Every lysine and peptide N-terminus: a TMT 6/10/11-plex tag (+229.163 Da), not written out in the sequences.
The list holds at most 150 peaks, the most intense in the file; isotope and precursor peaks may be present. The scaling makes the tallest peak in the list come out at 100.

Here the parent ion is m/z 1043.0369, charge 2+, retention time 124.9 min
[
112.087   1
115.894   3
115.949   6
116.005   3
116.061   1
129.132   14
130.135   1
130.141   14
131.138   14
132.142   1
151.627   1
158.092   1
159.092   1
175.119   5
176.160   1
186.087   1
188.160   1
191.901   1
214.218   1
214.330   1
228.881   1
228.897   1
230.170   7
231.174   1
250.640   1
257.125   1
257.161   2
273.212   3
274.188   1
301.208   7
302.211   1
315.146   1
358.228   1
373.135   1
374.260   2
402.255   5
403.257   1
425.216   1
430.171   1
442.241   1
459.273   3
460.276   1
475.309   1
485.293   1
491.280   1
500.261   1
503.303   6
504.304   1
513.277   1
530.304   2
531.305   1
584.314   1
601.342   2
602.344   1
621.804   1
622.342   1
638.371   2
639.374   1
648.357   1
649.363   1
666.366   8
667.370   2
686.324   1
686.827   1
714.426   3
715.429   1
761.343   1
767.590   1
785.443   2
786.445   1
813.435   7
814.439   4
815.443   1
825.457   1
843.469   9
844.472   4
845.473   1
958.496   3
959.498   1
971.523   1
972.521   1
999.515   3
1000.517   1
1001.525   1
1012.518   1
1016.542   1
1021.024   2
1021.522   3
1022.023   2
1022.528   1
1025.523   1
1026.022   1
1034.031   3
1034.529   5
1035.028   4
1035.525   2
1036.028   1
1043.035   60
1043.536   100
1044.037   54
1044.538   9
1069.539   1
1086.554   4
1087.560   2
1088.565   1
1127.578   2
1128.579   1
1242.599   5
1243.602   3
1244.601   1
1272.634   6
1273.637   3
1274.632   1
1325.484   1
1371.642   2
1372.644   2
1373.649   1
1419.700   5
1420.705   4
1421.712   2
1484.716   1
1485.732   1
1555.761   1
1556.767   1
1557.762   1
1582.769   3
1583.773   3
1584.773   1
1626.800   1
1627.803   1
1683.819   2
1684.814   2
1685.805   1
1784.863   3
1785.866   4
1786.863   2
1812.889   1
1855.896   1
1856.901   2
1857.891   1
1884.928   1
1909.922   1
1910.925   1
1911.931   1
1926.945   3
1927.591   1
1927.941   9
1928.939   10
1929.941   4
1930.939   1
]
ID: ATTYFWQDELAAGQVR - 0.99
Mass error: +3.0 ppm
Share of listed intensity explained: 87%
Cleavages seen: 15 of 15
Measured neutral mass: 2084.059 Da
Marked peaks:
ion	m/z
imm R-NH3	112.087
tag reporter	129.132
tag reporter	130.135
tag reporter	130.141
tag reporter	131.138
tag reporter M+1	132.142
y1-NH3	158.092
imm W	159.092
y1	175.119
internal GQ	186.087
intact tag	230.170
intact tag M+1	231.174
internal AGQ	257.125
y2-NH3	257.161
a1	273.212
y2	274.188
b1	301.208
b1 M+1	302.211
internal WQ	315.146
internal QDE	373.135
a2	374.260
b2	402.255
b2 M+1	403.257
internal WQD	430.171
y4-NH3	442.241
y4	459.273
y4 M+1	460.276
a3	475.309
b3-H2O	485.293
b3	503.303
b3 M+1	504.304
y5-NH3	513.277
y5	530.304
y5 M+1	531.305
y6-NH3	584.314
y6	601.342
y6 M+1	602.344
a4	638.371
a4 M+1	639.374
b4-H2O	648.357
b4-H2O M+1	649.363
b4	666.366
b4 M+1	667.370
y7	714.426
y7 M+1	715.429
a5	785.443
a5 M+1	786.445
b5	813.435
b5 M+1	814.439
b5 M+2	815.443
y8-H2O	825.457
y8	843.469
y8 M+1	844.472
y8 M+2	845.473
y9	958.496
y9 M+1	959.498
a6	971.523
a6 M+1	972.521
b6	999.515
b6 M+1	1000.517
b6 M+2	1001.525
p-H2O++	1034.031
p-NH3++	1034.529
p-NH3++ M+1	1035.028
p-NH3++ M+2	1035.525
p-NH3++ M+3	1036.028
p++	1043.035
p++ M+1	1043.536
p++ M+2	1044.037
p++ M+3	1044.538
y10	1086.554
y10 M+1	1087.560
y10 M+2	1088.565
b7	1127.578
b7 M+1	1128.579
b8	1242.599
b8 M+1	1243.602
b8 M+2	1244.601
y11	1272.634
y11 M+1	1273.637
y11 M+2	1274.632
b9	1371.642
b9 M+1	1372.644
b9 M+2	1373.649
y12	1419.700
y12 M+1	1420.705
y12 M+2	1421.712
b10	1484.716
b10 M+1	1485.732
b11	1555.761
b11 M+1	1556.767
b11 M+2	1557.762
y13	1582.769
y13 M+1	1583.773
y13 M+2	1584.773
b12	1626.800
b12 M+1	1627.803
b13	1683.819
b13 M+1	1684.814
b13 M+2	1685.805
y15	1784.863
y15 M+1	1785.866
y15 M+2	1786.863

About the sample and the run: The sample was prepared from Lacticaseibacillus rhamnosus. Sample details: strain: BS-Pro-8 (KCTC 15876BP); material: bacterial vesicles (extracellular vesicles and cell-derived vesicles, pooled); method: TMT 6-plex, nano-LC C18, Orbitrap Exploris 480; tmt channels: extracellular vesicles and cell-derived vesicles. Digested with trypsin. Fragmentation = HCD.